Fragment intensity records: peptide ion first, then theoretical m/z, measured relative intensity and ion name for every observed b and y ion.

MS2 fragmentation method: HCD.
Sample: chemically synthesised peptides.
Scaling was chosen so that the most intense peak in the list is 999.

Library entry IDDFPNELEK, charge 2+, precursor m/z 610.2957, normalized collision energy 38
147.113	110	y1
229.118	390	b2
276.155	110	y2
344.145	539	b3
365.193	60	y6(2+)
389.239	210	y3
518.282	150	y4
632.325	130	y5
729.378	999	y6
831.352	20	b7
876.446	230	y7
991.473	130	y8
1106.500	190	y9

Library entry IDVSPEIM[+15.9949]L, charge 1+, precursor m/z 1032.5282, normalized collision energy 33
229.118	140	b2
279.137	430	y2
328.187	120	b3
392.221	430	y3
415.219	200	b4
512.271	50	b5
521.264	20	y4
618.317	999	y5
641.314	190	b6
705.349	80	y6
754.398	50	b7

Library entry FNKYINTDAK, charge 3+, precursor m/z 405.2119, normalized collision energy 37
147.113	579	y1
218.150	999	y2
262.119	130	b2
333.177	260	y3
390.214	80	b3
434.225	280	y4
476.759	10	y8(2+)
548.267	250	y5
553.277	270	b4
661.352	180	y6
666.361	20	b5
824.415	140	y7

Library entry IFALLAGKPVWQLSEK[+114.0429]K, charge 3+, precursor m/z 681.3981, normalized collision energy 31
147.113	40	y1
261.160	939	b2
332.197	999	b3
389.251	190	y2
445.281	340	b4
516.777	30	y7(2+)
518.293	90	y3
558.365	60	b5
605.325	340	y4
614.838	230	y9(2+)
629.402	40	b6
678.885	120	y10(2+)
707.396	460	y11(2+)
718.409	260	y5
742.915	899	y12(2+)
799.457	779	y13(2+)
846.468	120	y6
855.999	340	y14(2+)
891.517	689	y15(2+)
965.051	160	y16(2+)
1010.640	40	b10
1032.547	170	y7
1228.668	559	y9
1356.763	20	y10
1413.785	30	y11
1484.822	20	y12

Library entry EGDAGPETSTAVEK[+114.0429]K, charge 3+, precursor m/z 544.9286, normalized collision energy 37
147.113	140	y1
187.071	120	b2
302.098	90	b3
309.184	40	y4(2+)
344.703	20	y5(2+)
373.135	40	b4
389.251	999	y2
395.227	20	y6(2+)
430.157	150	b5
489.267	30	y8(2+)
518.293	709	y3
527.210	50	b6
602.314	160	y10(2+)
617.362	879	y4
630.825	30	y11(2+)
656.252	100	b7
688.399	709	y5
757.300	40	b8
789.446	500	y6
876.479	450	y7
977.526	330	y8
1106.569	100	y9

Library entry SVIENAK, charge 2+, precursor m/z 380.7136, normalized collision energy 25
147.113	20	y1
187.108	220	b2
218.150	20	y2
287.663	60	y5(2+)
332.193	80	y3
337.198	20	y6(2+)
461.235	160	y4
574.320	999	y5
673.388	20	y6

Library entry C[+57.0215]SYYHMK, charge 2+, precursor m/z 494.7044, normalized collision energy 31
147.113	669	y1
248.070	529	b2
278.153	669	y2
356.131	110	b5(2+)
371.173	40	y5(2+)
411.133	280	b3
414.689	120	y6(2+)
415.212	749	y3
574.197	40	b4
578.276	619	y4
711.255	280	b5
741.339	999	y5
828.371	689	y6
842.296	70	b6

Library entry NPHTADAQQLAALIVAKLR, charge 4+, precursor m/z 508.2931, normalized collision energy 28
175.119	40	y1
212.103	20	b2
244.171	20	y4(2+)
288.203	30	y2
293.705	30	y5(2+)
318.640	50	b6(2+)
350.247	90	y6(2+)
354.159	200	b7(2+)
356.581	40	y10(3+)
399.268	40	y11(3+)
406.789	130	y7(2+)
416.298	50	y3
418.188	270	b8(2+)
441.954	30	y12(3+)
442.308	380	y8(2+)
450.210	20	b4
477.827	999	y9(2+)
482.218	180	b9(2+)
487.335	210	y4
521.247	60	b5
534.369	879	y10(2+)
538.760	30	b10(2+)
586.404	360	y5
598.398	539	y11(2+)
636.274	210	b6
699.488	270	y6
707.311	260	b7
812.572	90	y7
835.369	190	b8
883.609	90	y8
954.646	110	y9
963.428	110	b9
1067.730	30	y10

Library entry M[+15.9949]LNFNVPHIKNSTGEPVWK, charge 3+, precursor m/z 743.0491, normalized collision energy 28
147.113	102	y1
261.127	530	b2
333.192	265	y2
375.170	245	b3
522.238	102	b4
529.313	265	y4
573.301	143	y10(2+)
629.843	61	y11(2+)
636.281	41	b5
698.373	122	y12(2+)
715.377	102	y6
735.349	184	b6
746.899	999	y13(2+)
796.433	163	y14(2+)
816.425	82	y7
849.917	41	b15(2+)
853.455	347	y15(2+)
903.457	102	y8
926.989	428	y16(2+)
984.010	877	y17(2+)
1017.500	163	y9
1040.552	122	y18(2+)
1082.545	61	b9
1145.595	122	y10
1258.679	61	y11
1492.791	82	y13

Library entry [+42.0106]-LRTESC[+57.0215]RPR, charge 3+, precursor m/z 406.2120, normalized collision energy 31
136.589	90	y2(2+)
175.119	410	y1
214.640	60	y3(2+)
272.172	869	y2
294.655	60	y4(2+)
312.203	250	b2
315.166	30	b5(2+)
338.171	999	y5(2+)
402.693	190	y6(2+)
413.251	230	b3
453.217	999	y7(2+)
473.232	300	b7(2+)
521.759	160	b8(2+)
531.267	330	y8(2+)
542.293	829	b4
629.325	220	b5
675.336	30	y5
789.356	70	b6

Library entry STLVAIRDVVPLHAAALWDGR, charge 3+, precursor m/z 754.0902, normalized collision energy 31
175.119	200	y1
189.087	75	b2
232.140	861	y2
302.171	62	b3
347.167	75	y3
401.239	62	b4
428.748	25	b8(2+)
472.277	187	b5
478.282	37	b9(2+)
498.754	687	y9(2+)
533.247	162	y4
576.343	75	b11(2+)
603.823	237	y11(2+)
646.331	200	y5
653.357	37	y12(2+)
701.414	425	b13(2+)
717.368	400	y6
736.933	262	b14(2+)
772.451	212	b15(2+)
788.405	912	y7
807.970	200	b16(2+)
856.489	187	b8
859.442	999	y8
864.512	62	b17(2+)
930.516	100	y17(2+)
955.557	250	b9
957.552	37	b18(2+)
980.050	75	y18(2+)
996.501	362	y9
1015.065	75	b19(2+)
1036.592	62	y19(2+)
1054.625	861	b10
1109.585	100	y10
1206.638	200	y11
1264.762	812	b12